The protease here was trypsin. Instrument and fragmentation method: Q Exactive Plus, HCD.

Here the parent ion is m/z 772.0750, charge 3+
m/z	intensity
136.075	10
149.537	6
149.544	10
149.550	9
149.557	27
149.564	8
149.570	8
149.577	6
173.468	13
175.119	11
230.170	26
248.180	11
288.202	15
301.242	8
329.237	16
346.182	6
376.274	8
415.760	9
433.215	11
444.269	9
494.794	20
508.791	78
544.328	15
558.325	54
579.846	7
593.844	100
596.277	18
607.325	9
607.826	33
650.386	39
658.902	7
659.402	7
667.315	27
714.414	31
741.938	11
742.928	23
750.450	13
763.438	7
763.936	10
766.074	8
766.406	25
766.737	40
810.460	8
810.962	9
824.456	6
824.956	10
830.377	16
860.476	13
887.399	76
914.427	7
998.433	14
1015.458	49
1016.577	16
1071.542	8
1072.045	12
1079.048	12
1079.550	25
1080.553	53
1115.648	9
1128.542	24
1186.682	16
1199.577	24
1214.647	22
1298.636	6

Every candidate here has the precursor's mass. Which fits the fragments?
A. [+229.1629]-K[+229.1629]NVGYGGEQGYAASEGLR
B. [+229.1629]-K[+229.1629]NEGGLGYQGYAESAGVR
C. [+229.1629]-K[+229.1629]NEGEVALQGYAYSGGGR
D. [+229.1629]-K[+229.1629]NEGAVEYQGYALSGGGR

The answer is [+229.1629]-K[+229.1629]NEGEVALQGYAYSGGGR, option C. Matched b and y ions per candidate: 2 for A, 3 for B, 23 for C and 8 for D.

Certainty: near certain, 99%
Ions assigned:
mz,ion
175.119,y1+
346.182,y4+
433.215,y5+
596.277,y6+
667.315,y7+
830.377,y8+
887.399,y9+
1015.458,y10+
1128.542,y11+
1199.577,y12+
1298.636,y13+
415.760,b3++
444.269,b4++
1016.577,b5+
508.791,b5++
1115.648,b6+
558.325,b6++
1186.682,b7+
593.844,b7++
650.386,b8++
714.414,b9++
742.928,b10++
824.456,b11++
998.433,y10-NH3+
766.074,precursor-H2O+++
766.406,precursor-NH3+++
136.075,imm. Y
230.170,whole tag
766.737,precursor-NH3+++ 13C
824.956,b11++ 13C